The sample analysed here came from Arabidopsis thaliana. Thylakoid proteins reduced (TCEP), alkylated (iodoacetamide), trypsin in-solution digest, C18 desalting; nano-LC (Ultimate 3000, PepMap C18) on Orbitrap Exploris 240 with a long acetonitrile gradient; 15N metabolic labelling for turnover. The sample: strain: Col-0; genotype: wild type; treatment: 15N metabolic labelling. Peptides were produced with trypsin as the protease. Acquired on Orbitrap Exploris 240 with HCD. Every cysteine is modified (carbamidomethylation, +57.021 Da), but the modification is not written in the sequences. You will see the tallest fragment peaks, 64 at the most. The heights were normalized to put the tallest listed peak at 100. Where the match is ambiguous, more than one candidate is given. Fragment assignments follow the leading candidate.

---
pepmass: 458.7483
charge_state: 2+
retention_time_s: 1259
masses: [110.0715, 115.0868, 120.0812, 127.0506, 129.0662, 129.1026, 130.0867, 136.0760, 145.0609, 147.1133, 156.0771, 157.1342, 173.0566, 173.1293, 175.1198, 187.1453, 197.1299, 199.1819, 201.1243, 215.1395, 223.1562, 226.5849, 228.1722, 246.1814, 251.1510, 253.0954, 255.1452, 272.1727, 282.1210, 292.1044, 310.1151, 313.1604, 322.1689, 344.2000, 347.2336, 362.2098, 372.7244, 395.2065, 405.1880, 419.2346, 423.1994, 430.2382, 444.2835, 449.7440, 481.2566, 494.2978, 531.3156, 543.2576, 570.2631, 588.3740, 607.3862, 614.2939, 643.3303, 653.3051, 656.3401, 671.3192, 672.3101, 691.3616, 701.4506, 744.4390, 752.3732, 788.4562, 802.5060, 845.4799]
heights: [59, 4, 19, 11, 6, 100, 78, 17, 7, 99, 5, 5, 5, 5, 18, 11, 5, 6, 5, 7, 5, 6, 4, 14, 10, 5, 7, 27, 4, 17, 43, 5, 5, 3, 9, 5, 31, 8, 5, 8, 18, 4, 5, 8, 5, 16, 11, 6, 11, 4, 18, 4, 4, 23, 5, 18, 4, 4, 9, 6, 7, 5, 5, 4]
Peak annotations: [(147.1133, "y1"), (246.1814, "y2"), (347.2336, "y3"), (494.2978, "y4"), (607.3862, "y5"), (744.4390, "y6"), (372.7244, "y6^2"), (430.2382, "y7^2"), (173.0566, "b2"), (310.1151, "b3"), (423.1994, "b4"), (570.2631, "b5"), (671.3192, "b6"), (129.1026, "y1-H2O"), (130.0867, "y1-NH3"), (228.1722, "y2-H2O"), (292.1044, "b3-H2O"), (405.1880, "b4-H2O"), (653.3051, "b6-H2O"), (752.3732, "b7-H2O"), (145.0609, "a2"), (282.1210, "a3"), (395.2065, "a4"), (449.7440, "precursor-H2O^2"), (173.1293, "int TV-CO"), (201.1243, "int TV"), (223.1562, "int HL-CO"), (251.1510, "int HL"), (253.0954, "int DH"), (344.2000, "int LFT-H2O"), (362.2098, "int LFT"), (110.0715, "imm H"), (120.0812, "imm F")]
First choice: GDHLFTVK
Confidence: 0.99
Other candidates: none found
Modifications: none | Molecular formula: C42H65N11O12 | Calculated monoisotopic mass: 915.4814 Da | Explained intensity: 75%